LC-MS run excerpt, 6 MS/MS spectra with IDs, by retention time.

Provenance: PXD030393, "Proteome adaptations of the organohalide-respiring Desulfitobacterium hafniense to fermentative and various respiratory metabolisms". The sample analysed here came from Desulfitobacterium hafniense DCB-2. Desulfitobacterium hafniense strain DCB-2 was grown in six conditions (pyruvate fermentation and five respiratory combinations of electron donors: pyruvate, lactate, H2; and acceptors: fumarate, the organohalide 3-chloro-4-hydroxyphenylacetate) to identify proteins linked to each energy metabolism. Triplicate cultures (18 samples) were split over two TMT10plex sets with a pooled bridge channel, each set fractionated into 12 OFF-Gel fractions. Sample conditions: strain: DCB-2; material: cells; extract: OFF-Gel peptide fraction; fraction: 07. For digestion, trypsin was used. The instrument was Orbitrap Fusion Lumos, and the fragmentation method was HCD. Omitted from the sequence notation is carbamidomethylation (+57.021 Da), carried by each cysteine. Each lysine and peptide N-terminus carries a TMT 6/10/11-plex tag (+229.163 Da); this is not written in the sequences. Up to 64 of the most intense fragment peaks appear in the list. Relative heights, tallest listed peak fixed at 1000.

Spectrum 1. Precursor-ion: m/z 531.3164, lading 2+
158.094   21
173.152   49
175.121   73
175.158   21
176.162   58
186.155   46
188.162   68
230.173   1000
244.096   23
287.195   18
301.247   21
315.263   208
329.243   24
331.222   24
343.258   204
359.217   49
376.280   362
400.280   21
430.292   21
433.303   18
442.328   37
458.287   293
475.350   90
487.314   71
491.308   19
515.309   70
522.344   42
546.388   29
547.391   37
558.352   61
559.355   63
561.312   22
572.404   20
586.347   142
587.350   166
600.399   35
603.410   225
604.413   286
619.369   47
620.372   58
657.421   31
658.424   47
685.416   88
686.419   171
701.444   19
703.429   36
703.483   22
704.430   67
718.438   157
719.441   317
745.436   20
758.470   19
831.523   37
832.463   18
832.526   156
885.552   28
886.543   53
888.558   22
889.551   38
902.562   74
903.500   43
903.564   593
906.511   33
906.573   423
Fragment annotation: 158.09 = y1-NH3 | 175.12 = y1 | 230.17 = whole tag | 287.20 = b1 | 400.28 = b2 | 487.31 = b3 | 572.40 = a4 | 600.40 = b4 | 701.44 = b5 | 758.47 = b6
Best hit: GLSITGER, very likely

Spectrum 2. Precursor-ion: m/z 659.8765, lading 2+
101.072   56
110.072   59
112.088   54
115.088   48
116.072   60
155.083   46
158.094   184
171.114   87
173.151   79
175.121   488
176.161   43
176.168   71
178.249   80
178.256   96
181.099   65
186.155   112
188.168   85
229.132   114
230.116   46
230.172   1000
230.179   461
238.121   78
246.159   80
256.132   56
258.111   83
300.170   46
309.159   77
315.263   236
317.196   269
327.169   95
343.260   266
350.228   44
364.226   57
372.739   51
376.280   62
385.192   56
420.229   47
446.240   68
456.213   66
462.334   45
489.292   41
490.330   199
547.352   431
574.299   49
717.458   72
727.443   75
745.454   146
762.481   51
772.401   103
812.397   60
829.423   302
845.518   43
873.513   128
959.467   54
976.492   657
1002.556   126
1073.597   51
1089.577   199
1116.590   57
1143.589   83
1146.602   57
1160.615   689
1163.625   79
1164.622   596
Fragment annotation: 101.07 = Q immonium | 112.09 = R-NH3 immonium | 155.08 = internal-GP | 158.09 = y1-NH3 | 175.12 = y1 | 229.13 = y2-NH3 | 230.12 = internal-TQ | 230.17 = whole tag | 238.12 = internal-GPT-H2O | 246.16 = y2 | 256.13 = internal-GPT | 258.11 = internal-QE | 300.17 = y3-NH3 | 309.16 = internal-PTQ-H2O | 315.26 = a1 | 317.20 = y3 | 327.17 = internal-PTQ | 343.26 = b1 | 446.24 = y4 | 456.21 = internal-PTQE | 462.33 = a2 | 490.33 = b2 | 547.35 = b3 | 574.30 = y5 | 717.46 = a5 | 727.44 = b5-H2O | 745.45 = b5 | 772.40 = y7 | 812.40 = y8-NH3 | 829.42 = y8 | 845.52 = a6 | 873.51 = b6 | 959.47 = y9-NH3 | 976.49 = y9 | 1002.56 = b7 | 1073.60 = b8
Best hit: IFGPTQEAAR, near certain

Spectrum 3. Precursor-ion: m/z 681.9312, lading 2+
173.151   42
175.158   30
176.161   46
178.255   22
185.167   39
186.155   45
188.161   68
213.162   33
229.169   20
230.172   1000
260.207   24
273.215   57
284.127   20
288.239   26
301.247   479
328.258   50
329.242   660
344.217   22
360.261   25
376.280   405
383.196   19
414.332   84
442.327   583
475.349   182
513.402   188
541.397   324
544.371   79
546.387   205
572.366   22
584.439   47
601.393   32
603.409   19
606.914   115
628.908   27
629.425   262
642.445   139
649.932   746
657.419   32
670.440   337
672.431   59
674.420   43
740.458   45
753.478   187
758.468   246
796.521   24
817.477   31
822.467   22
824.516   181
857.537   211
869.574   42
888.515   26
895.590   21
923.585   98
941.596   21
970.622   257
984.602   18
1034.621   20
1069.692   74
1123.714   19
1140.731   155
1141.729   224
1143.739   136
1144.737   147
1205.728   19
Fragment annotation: 230.17 = whole tag | 301.25 = a1 | 329.24 = b1 | 376.28 = y1 | 414.33 = a2 | 442.33 = b2 | 475.35 = y2 | 513.40 = a3 | 541.40 = b3 | 546.39 = y3 | 629.43 = y4-CH4SO | 642.45 = a4 | 649.93 = p-CH4SO++ | 670.44 = b4 | 753.48 = b5-CH4SO | 758.47 = y5-CH4SO | 817.48 = b5 | 822.47 = y5 | 824.52 = b6-CH4SO | 857.54 = y6-CH4SO | 888.52 = b6 | 923.59 = b7-CH4SO | 970.62 = y7-CH4SO | 1034.62 = y7
Best hit: VLVEM(ox)AVK, near certain

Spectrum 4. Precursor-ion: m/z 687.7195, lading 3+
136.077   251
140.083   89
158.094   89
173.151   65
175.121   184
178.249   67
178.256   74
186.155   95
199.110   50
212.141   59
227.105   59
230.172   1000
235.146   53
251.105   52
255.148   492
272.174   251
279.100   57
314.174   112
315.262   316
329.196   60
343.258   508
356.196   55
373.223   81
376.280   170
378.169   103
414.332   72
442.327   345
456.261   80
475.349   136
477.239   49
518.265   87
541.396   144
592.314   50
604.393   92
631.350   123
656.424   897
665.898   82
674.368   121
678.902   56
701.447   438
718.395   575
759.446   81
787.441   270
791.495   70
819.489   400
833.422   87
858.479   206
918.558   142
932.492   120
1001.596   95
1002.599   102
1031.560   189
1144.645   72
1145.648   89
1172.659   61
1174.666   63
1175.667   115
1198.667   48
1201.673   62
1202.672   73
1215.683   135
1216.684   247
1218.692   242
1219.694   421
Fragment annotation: 230.17 = whole tag | 376.28 = y1 | 475.35 = y2 | 518.27 = b3 | 604.39 = y3 | 631.35 = b4 | 701.45 = y4 | 759.45 = a6 | 787.44 = b6 | 858.48 = b7
Best hit: CAGLGVAM(ox)GNALPEVK, very likely

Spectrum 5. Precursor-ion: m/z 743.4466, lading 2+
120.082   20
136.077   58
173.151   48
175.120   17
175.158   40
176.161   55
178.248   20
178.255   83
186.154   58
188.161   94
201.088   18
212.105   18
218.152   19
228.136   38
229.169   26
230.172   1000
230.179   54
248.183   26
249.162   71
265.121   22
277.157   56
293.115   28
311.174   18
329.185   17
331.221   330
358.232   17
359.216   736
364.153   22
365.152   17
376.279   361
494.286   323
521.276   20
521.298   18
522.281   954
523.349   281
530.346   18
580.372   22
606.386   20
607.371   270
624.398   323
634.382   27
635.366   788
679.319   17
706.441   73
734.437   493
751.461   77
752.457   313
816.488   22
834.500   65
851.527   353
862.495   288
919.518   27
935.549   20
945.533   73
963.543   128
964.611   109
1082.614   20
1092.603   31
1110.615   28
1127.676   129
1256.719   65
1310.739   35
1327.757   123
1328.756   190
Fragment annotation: 120.08 = F immonium | 136.08 = Y immonium | 228.14 = internal-VQ | 230.17 = whole tag | 249.16 = internal-YI-CO | 277.16 = internal-YI | 311.17 = internal-VQT-H2O | 329.19 = internal-VQT | 331.22 = a1 | 359.22 = b1 | 376.28 = y1 | 494.29 = a2 | 522.28 = b2 | 523.35 = y2 | 606.39 = y3-H2O | 607.37 = a3 | 624.40 = y3 | 635.37 = b3 | 706.44 = a4 | 734.44 = b4 | 752.46 = y4 | 834.50 = y5-NH3 | 851.53 = y5 | 862.50 = b5 | 935.55 = a6 | 945.53 = b6-H2O | 963.54 = b6 | 964.61 = y6 | 1082.61 = a7 | 1092.60 = b7-H2O | 1110.62 = b7 | 1127.68 = y7
Best hit: EYIVQTFK, near certain

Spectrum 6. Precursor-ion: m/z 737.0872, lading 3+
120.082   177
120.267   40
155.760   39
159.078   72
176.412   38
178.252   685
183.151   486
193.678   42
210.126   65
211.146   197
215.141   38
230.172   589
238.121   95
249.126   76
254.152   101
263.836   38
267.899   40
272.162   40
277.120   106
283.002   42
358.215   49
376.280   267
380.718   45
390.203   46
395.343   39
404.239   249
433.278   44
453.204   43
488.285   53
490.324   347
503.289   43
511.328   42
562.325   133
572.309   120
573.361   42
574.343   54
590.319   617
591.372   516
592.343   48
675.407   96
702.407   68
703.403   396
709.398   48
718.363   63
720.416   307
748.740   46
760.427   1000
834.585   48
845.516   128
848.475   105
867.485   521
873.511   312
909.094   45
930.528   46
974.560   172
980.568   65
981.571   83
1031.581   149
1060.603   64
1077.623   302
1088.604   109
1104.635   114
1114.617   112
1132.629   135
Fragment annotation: 120.08 = F immonium | 159.08 = internal-TG | 183.15 = internal-PI-CO | 211.15 = internal-PI | 215.14 = internal-LT | 230.17 = whole tag | 249.13 = internal-FE-CO | 254.15 = internal-GLT-H2O | 272.16 = internal-GLT | 277.12 = internal-FE | 358.22 = internal-PIF | 376.28 = y1 | 390.20 = internal-IFE | 404.24 = b2 | 490.32 = y2 | 562.33 = a3 | 572.31 = b3-H2O | 573.36 = y3-H2O | 574.34 = y3-NH3 | 590.32 = b3 | 591.37 = y3 | 675.41 = a4 | 702.41 = y4-H2O | 703.40 = b4 | 720.42 = y4 | 760.43 = b5 | 845.52 = a6 | 867.49 = y5 | 873.51 = b6 | 974.56 = b7 | 980.57 = y6 | 1031.58 = b8 | 1060.60 = y7-NH3 | 1077.62 = y7 | 1104.64 = a9 | 1114.62 = b9-H2O | 1132.63 = b9
Best hit: SSWIGLTGTPIFETNK, near certain